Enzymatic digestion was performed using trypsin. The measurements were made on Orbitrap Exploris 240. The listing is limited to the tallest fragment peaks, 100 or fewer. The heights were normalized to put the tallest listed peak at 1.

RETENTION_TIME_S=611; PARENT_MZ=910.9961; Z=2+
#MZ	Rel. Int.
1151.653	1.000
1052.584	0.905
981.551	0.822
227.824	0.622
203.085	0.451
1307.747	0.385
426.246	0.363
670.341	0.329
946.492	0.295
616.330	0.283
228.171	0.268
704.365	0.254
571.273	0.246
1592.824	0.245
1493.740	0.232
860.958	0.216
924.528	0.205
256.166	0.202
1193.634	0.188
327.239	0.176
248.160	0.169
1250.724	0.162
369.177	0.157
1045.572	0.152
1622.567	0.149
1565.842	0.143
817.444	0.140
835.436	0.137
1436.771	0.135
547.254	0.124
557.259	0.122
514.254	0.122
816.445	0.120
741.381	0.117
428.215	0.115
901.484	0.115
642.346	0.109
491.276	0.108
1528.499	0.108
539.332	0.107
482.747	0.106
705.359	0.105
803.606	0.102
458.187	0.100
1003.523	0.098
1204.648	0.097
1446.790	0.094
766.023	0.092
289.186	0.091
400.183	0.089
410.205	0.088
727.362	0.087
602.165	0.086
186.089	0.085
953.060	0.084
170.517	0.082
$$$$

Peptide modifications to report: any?
Negative.

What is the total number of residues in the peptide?
The peptide is 20 residues long.

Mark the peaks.
internal-AGG	186.089
a3	228.171
b3	256.166
y3	289.186
y4	426.246
y11(2+)	491.276
b5	514.254
y5	539.332
b6	571.273
a7	642.346
b7	670.341
y10	924.528
y11	981.551
y12	1052.584
y13	1151.653
y14	1250.724
y15	1307.747
y16	1436.771
y17	1565.842

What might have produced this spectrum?
AAIEEGVVAGGGSALIHAAK
Reliability: confident

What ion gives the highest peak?
m/z 1151.653: y13, the last 13 residues (VAGGGSALIHAAK), charge 1+.

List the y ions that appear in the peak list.
y3, y4, y5, y10, y11, y12, y13, y14, y15, y16 and y17.